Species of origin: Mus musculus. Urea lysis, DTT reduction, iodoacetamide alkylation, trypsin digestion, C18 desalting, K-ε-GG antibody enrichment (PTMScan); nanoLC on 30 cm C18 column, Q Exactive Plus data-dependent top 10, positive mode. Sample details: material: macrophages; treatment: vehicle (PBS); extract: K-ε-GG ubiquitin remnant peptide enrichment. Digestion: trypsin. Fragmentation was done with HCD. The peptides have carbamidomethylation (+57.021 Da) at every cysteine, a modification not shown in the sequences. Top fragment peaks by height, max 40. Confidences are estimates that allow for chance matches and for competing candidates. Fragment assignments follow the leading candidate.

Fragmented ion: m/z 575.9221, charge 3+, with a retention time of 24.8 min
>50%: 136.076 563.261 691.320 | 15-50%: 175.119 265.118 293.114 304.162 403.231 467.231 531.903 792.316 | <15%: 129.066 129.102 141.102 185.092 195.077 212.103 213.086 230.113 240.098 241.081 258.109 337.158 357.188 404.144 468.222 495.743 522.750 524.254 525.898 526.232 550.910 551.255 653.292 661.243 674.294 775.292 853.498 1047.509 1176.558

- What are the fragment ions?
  {"imm Y": 136.076, "y1": 175.119, "a2": 230.113, "b2-H2O": 240.098, "b2-NH3": 241.081, "b2": 258.109, "internal EY-CO": 265.118, "internal EY": 293.114, "y2": 304.162, "y5-H2O++": 337.158, "internal GGK[GG]": 357.188, "y3": 403.231, "b3-NH3": 404.144, "y6++": 467.231, "y7++": 495.743, "y8++": 524.254, "y4": 563.261, "y10++": 653.292, "b5-H2O": 661.243, "y5-NH3": 674.294, "y5": 691.320, "b7-H2O": 775.292, "y8": 1047.509}

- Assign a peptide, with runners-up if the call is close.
  QEYEEGGK[GG]QCVER
Match confidence: secure
Next best: none found

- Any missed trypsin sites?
  Count: 0.